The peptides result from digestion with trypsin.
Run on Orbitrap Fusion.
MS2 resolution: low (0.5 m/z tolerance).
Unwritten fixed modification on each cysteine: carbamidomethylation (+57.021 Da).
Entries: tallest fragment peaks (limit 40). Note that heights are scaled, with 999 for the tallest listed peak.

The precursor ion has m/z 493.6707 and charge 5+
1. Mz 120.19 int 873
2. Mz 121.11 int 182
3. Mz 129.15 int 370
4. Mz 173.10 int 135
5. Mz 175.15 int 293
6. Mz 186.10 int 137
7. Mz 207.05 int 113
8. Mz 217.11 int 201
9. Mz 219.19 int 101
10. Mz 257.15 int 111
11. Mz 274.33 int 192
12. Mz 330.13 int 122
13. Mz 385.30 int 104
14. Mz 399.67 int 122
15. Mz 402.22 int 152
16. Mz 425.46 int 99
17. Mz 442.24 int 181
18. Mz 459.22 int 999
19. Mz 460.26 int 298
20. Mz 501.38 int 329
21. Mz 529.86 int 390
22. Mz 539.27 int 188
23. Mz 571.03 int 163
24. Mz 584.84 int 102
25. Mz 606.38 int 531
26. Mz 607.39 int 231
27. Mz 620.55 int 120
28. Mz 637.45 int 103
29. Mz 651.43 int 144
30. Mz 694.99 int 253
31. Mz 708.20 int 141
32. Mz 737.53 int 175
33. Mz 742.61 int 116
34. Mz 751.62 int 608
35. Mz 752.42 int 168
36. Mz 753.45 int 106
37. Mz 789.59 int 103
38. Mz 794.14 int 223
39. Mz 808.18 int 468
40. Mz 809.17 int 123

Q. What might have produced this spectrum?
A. LSFVKVDSHFRQGIPFFGQVR (near certain)

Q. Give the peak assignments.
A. y(4) = 459.22 | imm F = 120.19 | b(13)^2 = 751.62 | y(5) = 606.38 | b(14)^2 = 808.18 | b(13)^3 = 501.38 | y(4) M+1 = 460.26 | y(1) = 175.15 | y(5) M+1 = 607.39 | y(2) = 274.33 | b(14)^3 = 539.27 | y(4)-NH3 = 442.24 | y(3) = 402.22 | a(2) = 173.10 | b(3)-H2O = 330.13 | b(13)-H2O^2 = 742.61 | y(2)-NH3 = 257.15 | y(6) = 753.45 | b(7) = 789.59